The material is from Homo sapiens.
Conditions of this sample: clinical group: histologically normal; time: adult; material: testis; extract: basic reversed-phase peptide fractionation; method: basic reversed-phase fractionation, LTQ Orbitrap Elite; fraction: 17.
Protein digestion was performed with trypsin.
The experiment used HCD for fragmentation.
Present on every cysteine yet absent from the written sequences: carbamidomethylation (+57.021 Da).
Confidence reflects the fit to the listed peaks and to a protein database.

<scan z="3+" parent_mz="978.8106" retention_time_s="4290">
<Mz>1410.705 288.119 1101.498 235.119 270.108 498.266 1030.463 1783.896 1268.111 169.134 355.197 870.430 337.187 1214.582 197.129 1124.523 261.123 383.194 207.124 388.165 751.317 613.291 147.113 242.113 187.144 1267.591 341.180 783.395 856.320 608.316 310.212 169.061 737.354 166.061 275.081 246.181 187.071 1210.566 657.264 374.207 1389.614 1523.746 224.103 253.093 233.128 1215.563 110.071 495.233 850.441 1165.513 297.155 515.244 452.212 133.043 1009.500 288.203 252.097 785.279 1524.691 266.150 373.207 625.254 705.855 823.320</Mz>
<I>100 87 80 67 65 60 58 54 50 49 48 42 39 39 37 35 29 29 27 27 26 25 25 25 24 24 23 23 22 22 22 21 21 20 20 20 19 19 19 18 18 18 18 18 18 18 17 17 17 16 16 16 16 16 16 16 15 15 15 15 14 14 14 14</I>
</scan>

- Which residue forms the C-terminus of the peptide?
  Lysine (K)

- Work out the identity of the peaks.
    147.113 y1 +K
  246.181 y2 +V
  498.266 y4 +HD
  613.291 y5 +D
  783.395 y7 +GL
  870.430 y8 +S
  1030.463 y9 +C
  1101.498 y10 +A
  1214.582 y11 +L
  1410.705 y13 +PV
  705.855 y13 2+
  1783.896 y16 +PYL
  1009.500 y18 2+ +PH
  187.071 b2 +EG
  288.119 b3 +T
  515.244 b5 +IN
  169.061 b2-H2O
  270.108 b3-H2O
  383.194 b4-H2O
  657.264 b6-H2O
  1210.566 b22-NH3 2+
  169.134 int(PV-CO)
  197.129 int(PV)
  207.124 int(PH-CO)
  233.128 int(PY-CO)
  235.119 int(PH)
  253.093 int(DH)
  261.123 int(PY)
  275.081 int(NC)
  310.212 int(LPV)
  374.207 int(PYL)
  388.165 int(INC)
  495.233 int(PHPY)
  608.316 int(PHPYL)
  110.071 imm(H)
  133.043 imm(C(cam))

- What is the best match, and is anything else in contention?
  EGTINCLEPHPYLPVLACSGLDHDVK
P(correct): 0.99

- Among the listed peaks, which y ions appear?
  y1, y2, y4, y5, y7, y8, y9, y10, y11, y13, y16 and y18.